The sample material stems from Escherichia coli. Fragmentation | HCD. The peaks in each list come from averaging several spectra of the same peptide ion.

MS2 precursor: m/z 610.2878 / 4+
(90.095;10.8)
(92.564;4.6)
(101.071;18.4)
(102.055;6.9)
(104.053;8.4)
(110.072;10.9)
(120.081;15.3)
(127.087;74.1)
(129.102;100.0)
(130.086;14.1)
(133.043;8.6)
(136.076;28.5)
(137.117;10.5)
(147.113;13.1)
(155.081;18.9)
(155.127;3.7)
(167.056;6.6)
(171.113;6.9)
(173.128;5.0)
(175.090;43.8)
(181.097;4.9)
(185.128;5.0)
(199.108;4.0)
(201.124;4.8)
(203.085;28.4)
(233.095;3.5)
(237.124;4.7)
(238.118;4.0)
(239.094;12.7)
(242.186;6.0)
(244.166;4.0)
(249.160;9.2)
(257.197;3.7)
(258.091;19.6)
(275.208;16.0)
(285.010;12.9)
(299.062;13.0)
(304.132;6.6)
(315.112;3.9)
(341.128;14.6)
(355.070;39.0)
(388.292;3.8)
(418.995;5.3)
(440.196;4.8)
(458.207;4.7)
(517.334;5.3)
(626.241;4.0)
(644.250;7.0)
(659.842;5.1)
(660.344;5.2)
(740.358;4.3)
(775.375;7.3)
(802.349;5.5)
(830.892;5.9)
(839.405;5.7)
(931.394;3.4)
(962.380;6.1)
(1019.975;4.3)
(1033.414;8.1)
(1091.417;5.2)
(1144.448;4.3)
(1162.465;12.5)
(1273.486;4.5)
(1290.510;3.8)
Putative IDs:
  AMTPGCTVQAC(cam)GLRDNMDELKK | probable, 90%
Monoisotopic mass: 2437.1222 Da; Share of listed intensity explained: 45%; Protein match: Peroxiredoxin Bcp (bcp, P0AE52); Position in protein: 41-62; Protein's organism: Escherichia coli; Order not shown by the fragments: A1-M2, P4-G5, C6-V8, A10-C11, G12-D18
Labelled peaks: [(147.113, "y1 +K"), (275.208, "y2 +K"), (388.292, "y3 +L"), (517.334, "y4 +E"), (659.842, "y11(2+)"), (775.375, "y13(2+) +AC(cam)"), (839.405, "y14(2+) +Q"), (203.085, "b2 +AM"), (304.132, "b3 +T"), (458.207, "b5 +PG"), (129.102, "y1-18"), (130.086, "y1-17"), (257.197, "y2-18"), (830.892, "y14-17(2+)"), (440.196, "b5-18"), (644.250, "b7-18"), (175.090, "a2"), (258.091, "int(PGC)"), (101.071, "Imm-Q"), (102.055, "Imm-E"), (104.053, "Imm-M"), (133.043, "Imm-C(cam)"), (660.344, "y11(2+) M+1")]